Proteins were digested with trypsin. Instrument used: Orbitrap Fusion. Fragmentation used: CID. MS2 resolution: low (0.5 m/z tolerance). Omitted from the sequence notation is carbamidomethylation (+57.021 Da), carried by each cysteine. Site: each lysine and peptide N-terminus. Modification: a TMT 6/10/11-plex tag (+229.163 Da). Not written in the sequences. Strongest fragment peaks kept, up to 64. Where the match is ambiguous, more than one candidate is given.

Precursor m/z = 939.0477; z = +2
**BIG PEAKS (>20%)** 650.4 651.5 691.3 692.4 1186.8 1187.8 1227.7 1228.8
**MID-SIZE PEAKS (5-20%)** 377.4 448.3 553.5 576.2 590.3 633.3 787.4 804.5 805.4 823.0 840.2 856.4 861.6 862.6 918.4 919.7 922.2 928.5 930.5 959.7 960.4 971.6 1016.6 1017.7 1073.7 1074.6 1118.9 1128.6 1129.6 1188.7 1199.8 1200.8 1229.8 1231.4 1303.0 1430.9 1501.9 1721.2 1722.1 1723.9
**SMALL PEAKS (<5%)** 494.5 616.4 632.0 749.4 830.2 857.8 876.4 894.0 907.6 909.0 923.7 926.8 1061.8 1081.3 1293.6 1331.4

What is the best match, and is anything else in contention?
FAQDLGGPLVPPAPLR - 0.99

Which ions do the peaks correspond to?
y6 650.4, b10 1227.7, b4 691.3, y6 M+1 651.5, y12 1186.8, b4 M+1 692.4, b9 1128.6, y11 1073.7, b6 861.6, y6-NH3 633.3, y9 959.7, b1 377.4, b7 918.4, b5 804.5, a10 1199.8, b3 576.2, b2 448.3, b5-NH3 787.4, y10 1016.6, y5 553.5, y7 749.4

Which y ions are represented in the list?
y5, y6, y7, y9, y10, y11 and y12.

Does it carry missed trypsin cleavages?
None.

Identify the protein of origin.
tRNA-splicing endonuclease positive effector (PAPYR_10549, A0ABQ8U5S2), residues 2459 to 2474.